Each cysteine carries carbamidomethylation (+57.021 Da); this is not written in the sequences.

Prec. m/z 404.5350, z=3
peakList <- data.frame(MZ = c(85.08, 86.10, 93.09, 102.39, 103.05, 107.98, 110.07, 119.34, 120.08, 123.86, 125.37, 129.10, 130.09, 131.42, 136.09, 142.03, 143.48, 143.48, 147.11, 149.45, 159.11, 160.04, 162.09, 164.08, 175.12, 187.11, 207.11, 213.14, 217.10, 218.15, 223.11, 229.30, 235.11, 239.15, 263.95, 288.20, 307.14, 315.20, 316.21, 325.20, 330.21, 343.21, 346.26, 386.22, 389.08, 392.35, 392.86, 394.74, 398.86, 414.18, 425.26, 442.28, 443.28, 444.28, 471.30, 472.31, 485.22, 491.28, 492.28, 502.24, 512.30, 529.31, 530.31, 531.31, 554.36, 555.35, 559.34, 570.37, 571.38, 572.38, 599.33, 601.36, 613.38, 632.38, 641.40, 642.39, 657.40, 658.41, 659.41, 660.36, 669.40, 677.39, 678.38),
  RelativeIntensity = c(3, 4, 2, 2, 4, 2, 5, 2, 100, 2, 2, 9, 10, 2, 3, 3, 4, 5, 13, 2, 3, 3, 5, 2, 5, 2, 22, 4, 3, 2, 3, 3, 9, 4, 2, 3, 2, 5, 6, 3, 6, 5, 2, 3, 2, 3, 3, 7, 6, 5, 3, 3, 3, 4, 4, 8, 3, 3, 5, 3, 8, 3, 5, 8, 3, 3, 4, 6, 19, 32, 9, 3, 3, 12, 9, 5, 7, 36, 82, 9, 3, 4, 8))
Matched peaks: imm(L/I) (86.10), imm(H) (110.07), a1+ (136.09), b1+ (164.08), y1+ (175.12), y3++ (213.14), y2+ (288.20), b5++ (307.14), prec-NH3+++ (398.86), b3+ (414.18), y3+ (425.26), b4+ (485.22), y4+ (512.30), y5+ (599.33)
ID: [+26.0157]-HSYAQSSHIR
ID confidence: outside chance
Alternative assignments: none
Measured neutral mass: 1210.583 Da

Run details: The proteins were cleaved with trypsin. MS instrument: Orbitrap Ascend.